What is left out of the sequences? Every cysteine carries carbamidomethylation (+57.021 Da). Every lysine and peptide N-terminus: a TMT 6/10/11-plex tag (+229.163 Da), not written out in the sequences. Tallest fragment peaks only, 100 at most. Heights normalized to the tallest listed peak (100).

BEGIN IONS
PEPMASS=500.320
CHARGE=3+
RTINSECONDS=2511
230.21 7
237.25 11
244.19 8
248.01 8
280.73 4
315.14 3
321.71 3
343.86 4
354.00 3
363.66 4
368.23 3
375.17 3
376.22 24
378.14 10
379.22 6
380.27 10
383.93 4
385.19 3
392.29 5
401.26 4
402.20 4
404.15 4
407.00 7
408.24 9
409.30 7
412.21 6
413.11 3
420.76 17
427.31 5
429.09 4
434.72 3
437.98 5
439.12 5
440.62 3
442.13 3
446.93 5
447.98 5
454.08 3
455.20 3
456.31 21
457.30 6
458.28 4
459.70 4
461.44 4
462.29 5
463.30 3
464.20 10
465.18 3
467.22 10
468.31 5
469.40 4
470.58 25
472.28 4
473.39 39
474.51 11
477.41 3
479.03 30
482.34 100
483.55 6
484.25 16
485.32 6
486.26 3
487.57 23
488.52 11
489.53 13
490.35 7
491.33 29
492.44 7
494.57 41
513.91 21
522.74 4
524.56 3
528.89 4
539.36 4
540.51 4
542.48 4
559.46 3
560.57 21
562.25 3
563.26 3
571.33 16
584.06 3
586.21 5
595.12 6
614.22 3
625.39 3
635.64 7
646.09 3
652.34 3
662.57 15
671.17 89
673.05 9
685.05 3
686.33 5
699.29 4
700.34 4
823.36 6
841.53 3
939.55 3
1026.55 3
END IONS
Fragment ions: 376.22 y1, 473.39 y2, 237.25 y2++, 560.57 y3, 420.76 b6++, 939.55 b7, 470.58 b7++, 513.91 b8++, 456.31 y2-NH3, 482.34 b2-NH3, 494.57 prec-H2O+++, 457.30 y2-NH3 iso1, 474.51 y2 iso1
Assignment: IRGINGVSPK
Reliability: 0.90
Explained intensity: 36%
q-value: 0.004
Protein match: Large ribosomal subunit protein uL30 (RPL7, P18124)
Taxon: Homo sapiens
Observed mass: 1497.938 Da

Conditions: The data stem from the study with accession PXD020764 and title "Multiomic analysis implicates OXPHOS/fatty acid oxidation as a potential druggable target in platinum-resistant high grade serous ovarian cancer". The sample is from Homo sapiens. Cell lysates digested, acetyl-lysine peptides enriched with an antibody, TMT-10plex labelled with a pooled bridge channel, analysed by LC-MS/MS on an Orbitrap Fusion. Experimental condition: material: cells; health: high grade serous ovarian cancer; extract: acetyl-lysine peptide enrichment (acetylome); multiplexed conditions: cell line pairs (platinum-sensitive and resistant), carboplatin 8 h, 24 h or vehicle, plus bridge channel. Digestion of the proteins employed trypsin. Tandem mass spectra were obtained on Orbitrap Fusion by means of CID fragmentation. Fragment masses are of low resolution, good to about 0.5 m/z.